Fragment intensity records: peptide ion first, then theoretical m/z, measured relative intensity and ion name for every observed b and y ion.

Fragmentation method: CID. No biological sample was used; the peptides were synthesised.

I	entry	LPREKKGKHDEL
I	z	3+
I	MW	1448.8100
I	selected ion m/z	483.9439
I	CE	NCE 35
Mass	rel. int.	label
261.14	2	y2
312.70	5	b5++
349.68	2	y6++
367.25	1	b3
376.74	24	b6++
405.25	4	b7++
413.72	16	y7++
469.30	56	b8++
477.77	100	y8++
496.29	27	b4
513.23	12	y4
537.83	10	b9++
595.34	53	b10++
620.34	2	y10++
624.38	15	b5
659.86	47	b11++
668.87	26	y11++
698.35	16	y6
752.48	2	b6
826.44	3	y7

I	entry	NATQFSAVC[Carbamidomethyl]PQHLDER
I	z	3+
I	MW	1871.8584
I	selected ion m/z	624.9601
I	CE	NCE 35
Mass	rel. int.	label
186.09	3	b2
287.14	2	b3
304.16	17	y2
415.19	2	b4
447.73	7	y7++
527.74	16	y8++
532.27	1	y4
562.26	6	b5
577.27	14	y9++
656.31	34	y11++
720.33	1	b7
729.84	64	y12++
785.36	23	b14++
793.87	68	y13++
819.40	2	b8
844.40	100	y14++
879.92	1	y15++
894.44	3	y7

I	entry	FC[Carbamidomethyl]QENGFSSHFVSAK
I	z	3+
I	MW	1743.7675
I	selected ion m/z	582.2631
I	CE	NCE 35
Mass	rel. int.	label
202.63	2	y4++
218.15	1	y2
305.18	6	y3
308.11	23	b2
344.69	5	y6++
388.21	3	y7++
404.25	3	y4
431.72	8	y8++
436.16	4	b3
505.26	6	y9++
533.77	38	y10++
551.32	8	y5
565.21	17	b4
590.79	7	y11++
597.74	2	b10++
655.31	28	y12++
671.27	2	b11++
679.25	4	b5
688.38	5	y6
719.34	100	y13++
720.80	14	b12++
736.27	6	b6
764.32	2	b13++
775.41	6	y7
799.84	29	b14++
862.44	12	y8
1009.51	2	y9
1066.53	2	y10
1180.57	2	y11

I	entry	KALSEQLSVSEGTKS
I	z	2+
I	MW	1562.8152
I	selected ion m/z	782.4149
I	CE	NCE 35
Mass	rel. int.	label
234.14	7	y2
313.22	9	b3
335.19	4	y3
392.21	30	y4
397.70	4	y8++
400.26	7	b4
518.27	2	y10++
521.26	17	y5
529.30	26	b5
582.79	4	y11++
586.81	4	b11++
608.29	89	y6
615.32	2	b12++
626.31	4	y12++
657.36	30	b6
665.85	17	b13++
682.85	4	y13++
707.36	35	y7
718.37	13	y14++
729.89	100	b14++
770.44	67	b7
794.39	65	y8
857.47	28	b8
907.47	54	y9
956.54	100	b9
1035.53	41	y10
1043.57	33	b10
1164.57	26	y11
1172.62	61	b11
1229.64	22	b12
1251.61	65	y12
1330.68	87	b13
1364.69	37	y13
1435.73	39	y14

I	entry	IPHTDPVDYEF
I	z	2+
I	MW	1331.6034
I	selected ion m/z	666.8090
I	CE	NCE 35
Mass	rel. int.	label
295.13	6	y2
438.22	2	b8++
449.25	2	b4
458.19	8	y3
519.75	9	b9++
561.74	3	y9++
564.28	12	b5
573.22	4	y4
584.27	100	b10++
760.40	21	b7
769.34	10	y6
875.43	29	b8
1038.49	32	b9
1167.53	29	b10

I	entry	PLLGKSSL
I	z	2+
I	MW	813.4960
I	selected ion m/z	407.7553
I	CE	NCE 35
Mass	rel. int.	label
132.10	2	y1
211.14	39	b2
219.13	1	y2
298.69	2	b6++
324.23	10	b3
342.21	6	b7++
359.23	1	y7++
381.25	2	b4
434.26	2	y4
491.28	28	y5
509.34	2	b5
604.37	100	y6
683.41	4	b7
717.45	13	y7

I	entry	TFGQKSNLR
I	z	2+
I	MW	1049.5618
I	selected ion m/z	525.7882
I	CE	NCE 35
Mass	rel. int.	label
175.12	5	y1
249.12	20	b2
288.20	6	y2
306.14	4	b3
309.19	4	y5++
373.22	4	y6++
402.25	100	y3
434.20	9	b4
438.73	2	b8++
475.26	30	y8++
489.28	64	y4
562.30	5	b5
617.37	51	y5
649.33	3	b6
745.43	11	y6
763.37	3	b7
802.45	65	y7
876.46	7	b8

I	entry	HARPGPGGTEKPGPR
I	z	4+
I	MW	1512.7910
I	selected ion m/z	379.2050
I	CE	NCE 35
Mass	rel. int.	label
154.76	6	b4+++
173.76	2	b5+++
175.12	2	y1
183.11	9	b3++
209.10	2	b2
213.63	44	y4++
231.63	2	b4++
260.14	17	b5++
272.17	5	y2
277.67	5	y5++
277.81	4	b9+++
308.67	1	b6++
320.83	1	b10+++
329.19	13	y3
332.51	62	y10+++
337.18	14	b7++
351.52	14	y11+++
363.52	6	b11+++
365.20	80	b3
383.87	15	y12+++
392.72	1	y7++
395.88	3	b12+++
416.21	9	b9++
421.23	6	y8++
426.25	100	y4
449.74	32	y9++
459.58	4	y14+++
462.26	2	b4
480.74	50	b10++
498.27	67	y10++
519.28	29	b5
526.78	57	y11++
544.78	16	b11++
554.34	4	y5
575.30	67	y12++
960.46	1	b10

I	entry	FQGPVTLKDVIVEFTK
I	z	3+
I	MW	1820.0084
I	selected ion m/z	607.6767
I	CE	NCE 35
Mass	rel. int.	label
276.13	8	b2
493.77	1	b9++
524.27	2	y4
529.28	4	b5
543.30	3	b10++
596.35	17	y10++
623.34	5	y5
646.88	1	y11++
736.42	7	y6
744.94	5	y13++
773.45	100	y14++
837.96	4	b15++
950.52	2	y8

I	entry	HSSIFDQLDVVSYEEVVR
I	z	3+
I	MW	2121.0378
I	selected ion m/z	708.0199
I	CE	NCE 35
Mass	rel. int.	label
274.19	14	y2
373.26	12	y3
397.71	2	y6++
408.19	3	b7++
425.21	4	b4
441.22	3	y7++
464.73	7	b8++
490.76	8	y8++
502.30	17	y4
522.24	13	b9++
540.29	5	y9++
572.28	70	b5
597.80	5	y10++
621.31	59	b11++
631.34	35	y5
664.83	44	b12++
687.31	13	b6
746.36	7	b13++
775.89	1	y13++
794.40	32	y6
815.37	9	b7
849.42	3	y14++
875.40	34	b15++
881.44	100	y7
905.96	2	y15++
924.94	51	b16++
928.45	5	b8
949.48	2	y16++
974.47	53	b17++
980.50	31	y8
1043.48	15	b9
1079.57	3	y9
1142.55	18	b10
1194.60	5	y10
1241.62	5	b11
1328.65	1	b12

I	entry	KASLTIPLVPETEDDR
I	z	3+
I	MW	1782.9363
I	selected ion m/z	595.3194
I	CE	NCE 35
Mass	rel. int.	label
290.15	2	y2
356.22	2	b7++
412.77	2	b8++
431.18	100	y7++
462.30	21	b9++
480.72	5	y8++
534.22	1	y4
575.35	2	b11++
585.79	6	y10++
614.39	4	b6
625.87	1	b12++
635.26	3	y5
764.31	2	y6
824.52	11	b8
828.43	1	y15++
861.36	29	y7
923.59	36	b9

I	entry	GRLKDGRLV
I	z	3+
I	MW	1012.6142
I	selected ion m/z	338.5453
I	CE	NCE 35
Mass	rel. int.	label
118.09	6	y1
214.13	56	b2
228.16	19	b4++
231.17	6	y2
280.16	25	y5++
285.67	91	b5++
327.21	84	b3
344.21	19	y6++
387.27	6	y3
392.23	12	b7++
400.75	12	y7++
444.29	91	y4
448.77	22	b8++
455.31	56	b4
559.32	100	y5
570.34	9	b5

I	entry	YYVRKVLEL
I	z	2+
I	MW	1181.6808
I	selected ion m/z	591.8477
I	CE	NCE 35
Mass	rel. int.	label
261.14	8	y2
327.13	41	b2
374.23	8	y3
379.25	1	y6++
405.24	4	b6++
426.20	4	b3
428.78	17	y7++
461.78	21	b7++
473.30	2	y4
510.32	25	y8++
526.30	100	b8++
582.30	49	b4
601.39	4	y5
710.40	23	b5
757.49	15	y6
809.47	65	b6
856.56	37	y7
922.55	76	b7
1019.62	2	y8
1051.59	4	b8